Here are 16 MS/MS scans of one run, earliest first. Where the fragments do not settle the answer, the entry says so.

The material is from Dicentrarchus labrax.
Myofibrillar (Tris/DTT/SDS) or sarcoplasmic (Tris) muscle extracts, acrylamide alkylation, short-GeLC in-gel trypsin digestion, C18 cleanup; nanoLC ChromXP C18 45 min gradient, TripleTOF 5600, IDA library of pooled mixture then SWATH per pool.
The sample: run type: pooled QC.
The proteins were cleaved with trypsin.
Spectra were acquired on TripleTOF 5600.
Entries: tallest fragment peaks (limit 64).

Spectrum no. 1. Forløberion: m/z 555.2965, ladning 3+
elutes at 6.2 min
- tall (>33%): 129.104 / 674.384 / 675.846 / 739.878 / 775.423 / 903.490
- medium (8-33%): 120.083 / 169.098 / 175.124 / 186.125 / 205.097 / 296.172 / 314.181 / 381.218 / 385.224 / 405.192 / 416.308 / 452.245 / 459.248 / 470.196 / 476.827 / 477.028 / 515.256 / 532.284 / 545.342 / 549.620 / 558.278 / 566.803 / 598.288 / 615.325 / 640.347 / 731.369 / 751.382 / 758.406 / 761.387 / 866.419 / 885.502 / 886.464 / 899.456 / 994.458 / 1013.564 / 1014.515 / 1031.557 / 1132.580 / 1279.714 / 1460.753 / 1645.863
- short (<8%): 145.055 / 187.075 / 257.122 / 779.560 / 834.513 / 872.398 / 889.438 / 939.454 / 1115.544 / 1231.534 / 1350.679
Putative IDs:
1. GKQAFTQQTEELKR (0.99)
Labelled peaks: 545.342 -> y4, 674.384 -> y5, 775.423 -> y6, 903.490 -> y7, 452.245 -> y7++, 1031.557 -> y8, 1132.580 -> y9, 566.803 -> y9++, 640.347 -> y10++, 1350.679 -> y11, 675.846 -> y11++, 739.878 -> y12++, 186.125 -> b2, 314.181 -> b3, 385.224 -> b4, 532.284 -> b5, 761.387 -> b7, 889.438 -> b8, 758.406 -> y6-NH3, 886.464 -> y7-NH3, 1014.515 -> y8-NH3, 1115.544 -> y9-NH3, 558.278 -> y9-NH3++, 1460.753 -> y12-H2O, 731.369 -> y12-NH3++, 169.098 -> b2-NH3, 296.172 -> b3-H2O, 515.256 -> b5-NH3, 615.325 -> b6-H2O, 1231.534 -> b11-NH3, 549.620 -> precursor-NH3+++, 257.122 -> int. QQ, 120.083 -> imm F

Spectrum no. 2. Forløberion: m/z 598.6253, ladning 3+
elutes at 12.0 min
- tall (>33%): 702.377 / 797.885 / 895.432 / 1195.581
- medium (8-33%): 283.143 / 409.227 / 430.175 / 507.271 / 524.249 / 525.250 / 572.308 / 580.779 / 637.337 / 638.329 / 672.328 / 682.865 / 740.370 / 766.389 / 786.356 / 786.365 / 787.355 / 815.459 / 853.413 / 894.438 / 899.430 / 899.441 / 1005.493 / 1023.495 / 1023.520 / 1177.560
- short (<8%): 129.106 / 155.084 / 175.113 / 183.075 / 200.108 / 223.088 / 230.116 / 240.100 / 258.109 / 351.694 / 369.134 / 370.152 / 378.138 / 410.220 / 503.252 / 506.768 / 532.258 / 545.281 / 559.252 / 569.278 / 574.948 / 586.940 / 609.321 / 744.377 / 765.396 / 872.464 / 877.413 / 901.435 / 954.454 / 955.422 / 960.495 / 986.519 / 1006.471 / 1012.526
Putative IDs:
1. AQDDFKEQAAMVERR (0.90)
Labelled peaks: 960.495 -> y8, 545.281 -> y9++, 609.321 -> y10++, 682.865 -> y11++, 740.370 -> y12++, 797.885 -> y13++, 532.258 -> y13+++, 574.948 -> y14+++, 744.377 -> y6-NH3, 853.413 -> y14-NH3++, 183.075 -> b2-NH3

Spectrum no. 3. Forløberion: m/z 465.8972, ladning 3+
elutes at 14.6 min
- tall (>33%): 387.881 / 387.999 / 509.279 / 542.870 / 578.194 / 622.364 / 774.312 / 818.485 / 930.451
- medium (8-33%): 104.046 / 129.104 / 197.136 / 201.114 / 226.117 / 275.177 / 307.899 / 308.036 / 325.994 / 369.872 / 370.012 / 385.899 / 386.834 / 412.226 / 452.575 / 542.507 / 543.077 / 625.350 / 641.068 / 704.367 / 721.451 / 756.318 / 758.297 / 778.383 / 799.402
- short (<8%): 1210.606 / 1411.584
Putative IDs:
1. M(+15.99)DSPMPVIPHQK (0.50)
2. MDSPM(+15.99)PVIPHQK (0.40)
Labelled peaks (best match): 412.226 -> y3, 509.279 -> y4, 622.364 -> y5, 818.485 -> y7, 578.194 -> b5, 774.312 -> b7

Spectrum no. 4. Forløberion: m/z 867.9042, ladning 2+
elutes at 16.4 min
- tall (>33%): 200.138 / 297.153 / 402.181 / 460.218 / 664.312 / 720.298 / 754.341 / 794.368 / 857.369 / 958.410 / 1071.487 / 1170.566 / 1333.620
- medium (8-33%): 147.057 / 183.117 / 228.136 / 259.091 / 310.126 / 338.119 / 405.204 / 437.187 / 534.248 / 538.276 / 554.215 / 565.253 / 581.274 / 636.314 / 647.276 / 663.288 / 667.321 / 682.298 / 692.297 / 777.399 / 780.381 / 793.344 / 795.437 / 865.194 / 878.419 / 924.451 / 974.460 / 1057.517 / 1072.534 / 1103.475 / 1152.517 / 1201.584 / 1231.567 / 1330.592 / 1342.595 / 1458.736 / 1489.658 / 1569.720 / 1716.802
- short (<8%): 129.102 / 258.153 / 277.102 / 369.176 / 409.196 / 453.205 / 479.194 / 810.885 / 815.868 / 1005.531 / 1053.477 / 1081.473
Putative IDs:
1. NIC(+71.04)YVITHGEEKEE (0.99)
Labelled peaks: 277.102 -> y2, 405.204 -> y3, 534.248 -> y4, 663.288 -> y5, 720.298 -> y6, 857.369 -> y7, 958.410 -> y8, 1071.487 -> y9, 1170.566 -> y10, 1333.620 -> y11, 667.321 -> y11++, 754.341 -> y12++, 810.885 -> y13++, 228.136 -> b2, 402.181 -> b3, 565.253 -> b4, 664.312 -> b5, 777.399 -> b6, 1072.534 -> b9, 1201.584 -> b10, 1330.592 -> b11, 794.368 -> b13++, 259.091 -> y2-H2O, 1053.477 -> y9-H2O, 1489.658 -> y12-H2O, 647.276 -> b5-NH3, 1569.720 -> b13-H2O, 200.138 -> a2, 338.119 -> int. C(+71.04)Y, 437.187 -> int. C(+71.04)YV

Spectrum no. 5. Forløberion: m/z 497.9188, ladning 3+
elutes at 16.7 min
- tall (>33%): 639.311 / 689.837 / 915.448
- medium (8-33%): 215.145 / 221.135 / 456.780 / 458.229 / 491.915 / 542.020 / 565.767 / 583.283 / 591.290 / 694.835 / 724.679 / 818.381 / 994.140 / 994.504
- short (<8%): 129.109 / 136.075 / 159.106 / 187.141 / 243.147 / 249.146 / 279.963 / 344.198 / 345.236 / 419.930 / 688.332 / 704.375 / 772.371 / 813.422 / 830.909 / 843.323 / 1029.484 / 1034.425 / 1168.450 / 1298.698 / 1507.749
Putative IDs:
1. LTFTNPDKDDLGR (0.90)
Labelled peaks: 915.448 -> y8, 458.229 -> y8++, 1029.484 -> y9, 565.767 -> y10++, 639.311 -> y11++, 689.837 -> y12++, 344.198 -> b3-H2O, 187.141 -> a2, 491.915 -> precursor-H2O+++

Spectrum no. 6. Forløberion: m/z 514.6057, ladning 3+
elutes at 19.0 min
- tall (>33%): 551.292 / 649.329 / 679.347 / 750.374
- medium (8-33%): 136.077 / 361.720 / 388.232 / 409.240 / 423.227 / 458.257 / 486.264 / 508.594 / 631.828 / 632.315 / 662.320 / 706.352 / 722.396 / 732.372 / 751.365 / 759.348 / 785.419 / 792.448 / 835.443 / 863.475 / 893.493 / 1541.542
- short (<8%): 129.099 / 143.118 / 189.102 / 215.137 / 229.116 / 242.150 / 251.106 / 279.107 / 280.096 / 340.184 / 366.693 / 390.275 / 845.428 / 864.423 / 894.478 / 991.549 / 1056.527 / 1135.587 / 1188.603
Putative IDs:
1. RESIYTIQYNVR (0.99)
Labelled peaks: 388.232 -> y3, 551.292 -> y4, 679.347 -> y5, 340.184 -> y5++, 792.448 -> y6, 893.493 -> y7, 1056.527 -> y8, 486.264 -> b4, 649.329 -> b5, 750.374 -> b6, 863.475 -> b7, 662.320 -> y5-NH3, 632.315 -> b5-NH3, 732.372 -> b6-H2O, 366.693 -> b6-H2O++, 423.227 -> b7-H2O++, 508.594 -> precursor-H2O+++, 215.137 -> int. TI, 242.150 -> int. IQ, 136.077 -> imm Y

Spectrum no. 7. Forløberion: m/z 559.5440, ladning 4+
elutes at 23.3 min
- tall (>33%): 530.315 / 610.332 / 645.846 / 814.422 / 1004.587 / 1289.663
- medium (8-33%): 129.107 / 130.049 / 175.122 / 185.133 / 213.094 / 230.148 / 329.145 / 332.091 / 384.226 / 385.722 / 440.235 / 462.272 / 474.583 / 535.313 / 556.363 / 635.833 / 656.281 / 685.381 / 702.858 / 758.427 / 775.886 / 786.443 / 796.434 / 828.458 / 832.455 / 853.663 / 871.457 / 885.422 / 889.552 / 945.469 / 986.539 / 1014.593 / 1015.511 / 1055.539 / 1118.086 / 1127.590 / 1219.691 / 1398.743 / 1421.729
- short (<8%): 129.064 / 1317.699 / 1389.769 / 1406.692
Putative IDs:
1. VKNLTEEMASQDESIAKLTK (0.45)
2. VKNLTEEMASQDESLAKLTK (0.45)
Labelled peaks (best match): 889.552 -> y8, 610.332 -> y11++, 645.846 -> y12++, 1421.729 -> y13, 474.583 -> y13+++, 775.886 -> y14++, 685.381 -> b6, 814.422 -> b7, 945.469 -> b8, 230.148 -> y2-H2O, 986.539 -> y9-H2O, 702.858 -> y13-NH3++, 796.434 -> b7-H2O

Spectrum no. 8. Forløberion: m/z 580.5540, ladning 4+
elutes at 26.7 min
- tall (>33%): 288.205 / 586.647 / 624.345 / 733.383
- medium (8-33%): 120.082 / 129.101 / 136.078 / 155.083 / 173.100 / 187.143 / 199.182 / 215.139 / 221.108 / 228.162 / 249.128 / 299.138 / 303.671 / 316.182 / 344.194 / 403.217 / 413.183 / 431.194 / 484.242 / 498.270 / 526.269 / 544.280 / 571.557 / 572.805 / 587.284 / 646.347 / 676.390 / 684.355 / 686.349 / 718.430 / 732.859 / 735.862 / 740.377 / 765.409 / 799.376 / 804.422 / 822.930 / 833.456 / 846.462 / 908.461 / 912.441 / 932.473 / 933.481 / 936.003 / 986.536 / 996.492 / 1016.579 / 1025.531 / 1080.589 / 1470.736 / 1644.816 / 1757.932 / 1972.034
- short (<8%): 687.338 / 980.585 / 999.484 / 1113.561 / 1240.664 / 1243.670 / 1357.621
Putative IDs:
1. EAFTIIDQNRDGIISKDDLR (0.99)
Labelled peaks: 288.205 -> y2, 646.347 -> y5, 733.383 -> y6, 846.462 -> y7, 1016.579 -> y9, 765.409 -> y13++, 1644.816 -> y14, 822.930 -> y14++, 1757.932 -> y15, 586.647 -> y15+++, 936.003 -> y16++, 624.345 -> y16+++, 1972.034 -> y17, 986.536 -> y17++, 431.194 -> b4-H2O, 544.280 -> b5-H2O, 215.139 -> int. TI, 120.082 -> imm F

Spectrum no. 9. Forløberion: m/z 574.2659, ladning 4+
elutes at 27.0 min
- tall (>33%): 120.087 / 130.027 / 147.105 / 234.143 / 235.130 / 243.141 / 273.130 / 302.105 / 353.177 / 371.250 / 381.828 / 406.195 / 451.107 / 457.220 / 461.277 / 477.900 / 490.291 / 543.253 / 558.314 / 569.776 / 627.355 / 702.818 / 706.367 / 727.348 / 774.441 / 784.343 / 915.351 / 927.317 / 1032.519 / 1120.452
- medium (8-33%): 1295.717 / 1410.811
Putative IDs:
1. SPHYIEYDDAAEEFHPFVK (0.90)
Labelled peaks: 490.291 -> y4, 627.355 -> y5, 774.441 -> y6, 1032.519 -> y8, 702.818 -> y12++, 784.343 -> y13++, 727.348 -> b6, 1120.452 -> b9, 406.195 -> int. YIE, 543.253 -> int. HYIE

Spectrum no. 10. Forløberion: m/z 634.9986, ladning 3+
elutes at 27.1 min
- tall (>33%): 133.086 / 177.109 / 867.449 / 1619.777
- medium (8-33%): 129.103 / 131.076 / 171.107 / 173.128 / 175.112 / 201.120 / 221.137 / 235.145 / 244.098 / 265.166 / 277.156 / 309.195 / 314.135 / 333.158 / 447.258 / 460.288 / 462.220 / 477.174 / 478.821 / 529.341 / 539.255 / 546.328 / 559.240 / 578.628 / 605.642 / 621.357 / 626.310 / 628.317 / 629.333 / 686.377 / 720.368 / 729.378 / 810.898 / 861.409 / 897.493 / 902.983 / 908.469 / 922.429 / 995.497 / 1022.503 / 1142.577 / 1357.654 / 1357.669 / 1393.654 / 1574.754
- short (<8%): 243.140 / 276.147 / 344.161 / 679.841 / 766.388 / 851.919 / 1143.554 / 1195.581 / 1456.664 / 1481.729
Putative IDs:
1. VAIYVNTFQGLAGHQER (0.90)
Labelled peaks: 626.310 -> y5, 867.449 -> y8, 995.497 -> y9, 1142.577 -> y10, 1357.654 -> y12, 1619.777 -> y14, 447.258 -> b4, 546.328 -> b5, 720.368 -> y13-NH3++, 629.333 -> precursor-NH3+++

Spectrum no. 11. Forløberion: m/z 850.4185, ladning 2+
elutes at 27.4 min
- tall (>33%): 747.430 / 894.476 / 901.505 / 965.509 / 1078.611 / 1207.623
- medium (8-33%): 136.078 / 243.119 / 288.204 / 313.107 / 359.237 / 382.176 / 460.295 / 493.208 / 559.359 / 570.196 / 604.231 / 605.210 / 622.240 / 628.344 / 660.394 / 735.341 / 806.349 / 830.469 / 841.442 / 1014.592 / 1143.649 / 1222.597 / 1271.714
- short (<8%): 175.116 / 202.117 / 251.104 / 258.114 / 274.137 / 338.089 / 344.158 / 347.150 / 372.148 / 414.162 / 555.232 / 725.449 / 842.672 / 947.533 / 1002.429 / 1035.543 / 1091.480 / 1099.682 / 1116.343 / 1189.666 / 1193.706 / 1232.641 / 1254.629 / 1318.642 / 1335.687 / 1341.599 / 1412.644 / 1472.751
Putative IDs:
1. YSNQEIAM(+15.99)STVTALR (0.99)
Labelled peaks: 175.116 -> y1, 288.204 -> y2, 359.237 -> y3, 460.295 -> y4, 559.359 -> y5, 660.394 -> y6, 747.430 -> y7, 894.476 -> y8, 965.509 -> y9, 1078.611 -> y10, 1207.623 -> y11, 1335.687 -> y12, 251.104 -> b2, 493.208 -> b4, 622.240 -> b5, 735.341 -> b6, 1341.599 -> b12, 1412.644 -> b13, 1014.592 -> y10-CH4SO, 1318.642 -> y12-NH3, 604.231 -> b5-H2O, 605.210 -> b5-NH3, 136.078 -> imm Y

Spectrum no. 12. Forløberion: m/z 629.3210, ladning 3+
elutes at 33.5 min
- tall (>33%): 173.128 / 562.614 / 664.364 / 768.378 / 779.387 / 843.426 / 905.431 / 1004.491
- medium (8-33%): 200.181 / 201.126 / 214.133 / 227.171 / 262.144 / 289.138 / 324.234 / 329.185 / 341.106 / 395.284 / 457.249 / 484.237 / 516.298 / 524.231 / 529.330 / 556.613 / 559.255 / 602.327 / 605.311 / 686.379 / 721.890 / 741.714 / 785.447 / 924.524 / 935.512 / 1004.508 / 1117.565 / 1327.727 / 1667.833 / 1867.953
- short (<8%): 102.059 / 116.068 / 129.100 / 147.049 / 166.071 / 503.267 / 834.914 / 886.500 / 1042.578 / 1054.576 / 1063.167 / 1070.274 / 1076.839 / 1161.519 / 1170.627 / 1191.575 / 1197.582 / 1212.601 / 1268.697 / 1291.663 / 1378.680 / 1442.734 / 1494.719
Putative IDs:
1. SLQDDPLLVHYMEVAR (0.99)
Labelled peaks: 605.311 -> y5, 768.378 -> y6, 905.431 -> y7, 1004.491 -> y8, 1117.565 -> y9, 1327.727 -> y11, 664.364 -> y11++, 1442.734 -> y12, 721.890 -> y12++, 779.387 -> y13++, 843.426 -> y14++, 201.126 -> b2, 329.185 -> b3, 457.249 -> y4-NH3, 1667.833 -> y14-H2O, 834.914 -> y14-NH3++, 173.128 -> a2

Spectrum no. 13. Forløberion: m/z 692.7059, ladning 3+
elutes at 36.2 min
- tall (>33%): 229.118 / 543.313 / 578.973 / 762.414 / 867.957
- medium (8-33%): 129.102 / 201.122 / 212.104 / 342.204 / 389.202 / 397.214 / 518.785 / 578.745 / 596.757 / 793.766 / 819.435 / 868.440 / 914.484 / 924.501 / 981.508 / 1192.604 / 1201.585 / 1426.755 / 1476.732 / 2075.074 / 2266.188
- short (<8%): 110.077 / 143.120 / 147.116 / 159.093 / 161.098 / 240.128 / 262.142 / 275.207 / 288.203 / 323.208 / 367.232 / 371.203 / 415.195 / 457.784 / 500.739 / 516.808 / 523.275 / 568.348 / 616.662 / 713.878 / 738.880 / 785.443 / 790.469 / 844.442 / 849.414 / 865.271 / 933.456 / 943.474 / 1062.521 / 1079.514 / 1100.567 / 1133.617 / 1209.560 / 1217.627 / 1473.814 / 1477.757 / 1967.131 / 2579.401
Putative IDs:
1. DLLPNPPKTWEEIPALDK (0.99)
Labelled peaks: 262.142 -> y2, 543.313 -> y5, 785.443 -> y7, 914.484 -> y8, 1100.567 -> y9, 1426.755 -> y12, 713.878 -> y12++, 762.414 -> y13++, 819.435 -> y14++, 867.957 -> y15++, 578.973 -> y15+++, 924.501 -> y16++, 229.118 -> b2, 342.204 -> b3, 129.102 -> y1-H2O, 201.122 -> a2, 212.104 -> int. PN, 323.208 -> int. PPK, 159.093 -> imm W

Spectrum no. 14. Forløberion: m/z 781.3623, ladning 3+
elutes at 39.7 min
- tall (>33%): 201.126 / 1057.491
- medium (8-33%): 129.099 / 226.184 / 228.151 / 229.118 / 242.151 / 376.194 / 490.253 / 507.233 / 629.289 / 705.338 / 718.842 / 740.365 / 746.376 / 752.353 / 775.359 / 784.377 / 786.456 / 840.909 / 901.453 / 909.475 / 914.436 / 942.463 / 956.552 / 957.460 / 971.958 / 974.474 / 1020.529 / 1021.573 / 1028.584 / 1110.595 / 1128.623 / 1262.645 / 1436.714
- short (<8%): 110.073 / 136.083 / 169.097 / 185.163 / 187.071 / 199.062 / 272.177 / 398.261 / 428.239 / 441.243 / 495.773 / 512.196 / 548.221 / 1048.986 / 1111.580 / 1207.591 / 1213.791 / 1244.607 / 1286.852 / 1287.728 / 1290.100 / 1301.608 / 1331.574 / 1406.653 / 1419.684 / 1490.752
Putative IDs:
1. DIGNDFLMC(+71.04)EIENGGMLGSKK (0.90)
Labelled peaks: 1020.529 -> y10, 1262.645 -> y12, 1436.714 -> y13, 718.842 -> y13++, 784.377 -> y14++, 840.909 -> y15++, 914.436 -> y16++, 971.958 -> y17++, 1057.491 -> y19++, 229.118 -> b2, 775.359 -> b7, 1244.607 -> y12-H2O, 1419.684 -> y13-NH3, 1048.986 -> y19-NH3++, 201.126 -> a2, 548.221 -> int. LMC(+71.04)E

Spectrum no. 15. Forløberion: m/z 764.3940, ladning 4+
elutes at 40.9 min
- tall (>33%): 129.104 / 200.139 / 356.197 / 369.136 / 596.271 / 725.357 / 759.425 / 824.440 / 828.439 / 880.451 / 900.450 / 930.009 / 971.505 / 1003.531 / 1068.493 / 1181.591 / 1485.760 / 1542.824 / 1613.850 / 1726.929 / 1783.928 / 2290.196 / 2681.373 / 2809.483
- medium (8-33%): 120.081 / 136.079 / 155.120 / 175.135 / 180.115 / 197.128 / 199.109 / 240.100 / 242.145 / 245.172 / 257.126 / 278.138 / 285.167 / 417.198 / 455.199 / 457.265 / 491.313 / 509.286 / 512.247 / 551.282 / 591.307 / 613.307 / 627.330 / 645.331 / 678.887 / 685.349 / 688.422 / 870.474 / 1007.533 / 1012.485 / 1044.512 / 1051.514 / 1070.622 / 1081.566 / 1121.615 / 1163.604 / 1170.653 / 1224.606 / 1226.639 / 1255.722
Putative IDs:
1. NLQQEISDLTEQIGETGKSIHELEKSK (0.90)
Labelled peaks: 870.474 -> y7, 1255.722 -> y11, 678.887 -> y12++, 1542.824 -> y14, 828.439 -> y15++, 1783.928 -> y16, 1007.533 -> y18++, 900.450 -> y24+++, 356.197 -> b3, 613.307 -> b5, 129.104 -> y1-H2O, 2681.373 -> y24-H2O, 2809.483 -> y25-H2O, 596.271 -> b5-NH3, 200.139 -> a2, 417.198 -> int. SDLT

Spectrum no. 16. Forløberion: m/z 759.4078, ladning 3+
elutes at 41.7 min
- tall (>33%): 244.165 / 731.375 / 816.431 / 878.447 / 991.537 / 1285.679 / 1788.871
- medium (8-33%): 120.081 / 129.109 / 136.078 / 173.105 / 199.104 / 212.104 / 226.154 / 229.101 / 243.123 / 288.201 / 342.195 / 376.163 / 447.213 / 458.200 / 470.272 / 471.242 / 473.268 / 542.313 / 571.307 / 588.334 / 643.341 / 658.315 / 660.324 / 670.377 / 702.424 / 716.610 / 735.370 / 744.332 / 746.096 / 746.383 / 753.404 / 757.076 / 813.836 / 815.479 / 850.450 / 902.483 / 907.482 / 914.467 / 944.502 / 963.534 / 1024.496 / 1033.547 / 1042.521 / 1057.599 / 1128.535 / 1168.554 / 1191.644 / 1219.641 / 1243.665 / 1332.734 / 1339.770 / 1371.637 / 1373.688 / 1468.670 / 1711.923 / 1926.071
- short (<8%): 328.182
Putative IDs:
1. RLNFEAFLPMLKEVDTQPK (0.90)
Labelled peaks: 244.165 -> y2, 473.268 -> y4, 944.502 -> y8, 1057.599 -> y9, 1285.679 -> y11, 643.341 -> y11++, 731.375 -> b6, 878.447 -> b7, 991.537 -> b8, 1219.641 -> b10, 1332.734 -> b11, 902.483 -> b15++, 226.154 -> y2-H2O, 963.534 -> a8, 753.404 -> precursor-H2O+++, 120.081 -> imm F